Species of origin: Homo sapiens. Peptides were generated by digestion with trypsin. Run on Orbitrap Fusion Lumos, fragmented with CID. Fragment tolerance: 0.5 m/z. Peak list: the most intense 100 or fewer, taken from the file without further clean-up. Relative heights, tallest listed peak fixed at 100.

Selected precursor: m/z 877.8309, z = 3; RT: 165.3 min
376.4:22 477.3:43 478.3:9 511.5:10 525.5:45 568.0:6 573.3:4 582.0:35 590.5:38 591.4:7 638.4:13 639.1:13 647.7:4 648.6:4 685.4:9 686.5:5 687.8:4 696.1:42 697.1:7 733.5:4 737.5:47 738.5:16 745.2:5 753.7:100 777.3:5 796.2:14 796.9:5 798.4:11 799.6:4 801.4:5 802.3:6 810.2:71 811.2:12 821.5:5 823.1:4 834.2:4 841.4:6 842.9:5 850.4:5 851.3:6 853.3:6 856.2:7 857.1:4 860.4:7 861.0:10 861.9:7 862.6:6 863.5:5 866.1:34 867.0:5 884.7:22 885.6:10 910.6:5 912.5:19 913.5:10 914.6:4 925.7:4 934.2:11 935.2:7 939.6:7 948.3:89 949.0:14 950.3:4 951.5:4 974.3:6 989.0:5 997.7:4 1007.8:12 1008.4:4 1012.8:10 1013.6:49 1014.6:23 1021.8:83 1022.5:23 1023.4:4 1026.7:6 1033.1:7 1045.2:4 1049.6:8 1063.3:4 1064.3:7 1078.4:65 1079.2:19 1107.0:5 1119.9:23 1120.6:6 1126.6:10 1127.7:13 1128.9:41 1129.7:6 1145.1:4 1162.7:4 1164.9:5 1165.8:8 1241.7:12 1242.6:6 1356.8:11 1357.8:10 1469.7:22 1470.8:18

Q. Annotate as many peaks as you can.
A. 376.4 y1, 477.3 y2, 478.3 y2 iso1, 525.5 b7++, 582.0 b8++, 590.5 y3, 591.4 y3 iso1, 638.4 b9++, 685.4 b4, 686.5 b4 iso1, 696.1 b10++, 737.5 y4, 738.5 y4 iso1, 753.7 b11++, 798.4 b5, 810.2 b12++, 861.0 y12++, 884.7 y5, 885.6 y5 iso1, 912.5 b6, 913.5 b6 iso1, 948.3 b14++, 974.3 y14++, 1012.8 b15-H2O++, 1013.6 y6, 1014.6 y6 iso1, 1021.8 b15++, 1049.6 b7, 1078.4 b16++, 1126.6 y7, 1128.9 b17++, 1162.7 b8, 1241.7 y8, 1242.6 y8 iso1, 1356.8 y9, 1357.8 y9 iso1, 1469.7 y10, 1470.8 y10 iso1

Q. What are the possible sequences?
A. [TMT6plex]-DVQILNHILDDIEFFITK[TMT6plex]
Chance of being right: 0.99

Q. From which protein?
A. Epidermal growth factor receptor kinase substrate 8 (EPS8, Q12929), residues 269 to 286.

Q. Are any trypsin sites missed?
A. Zero missed sites.

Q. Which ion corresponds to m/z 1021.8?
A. The peak at m/z 1021.8 belongs to b15++, i.e. the first 15 residues (DVQILNHILDDIEFF), charge 2+.

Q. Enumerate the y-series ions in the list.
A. y1, y2, y3, y4, y5, y6, y7, y8, y9, y10, y12 and y14.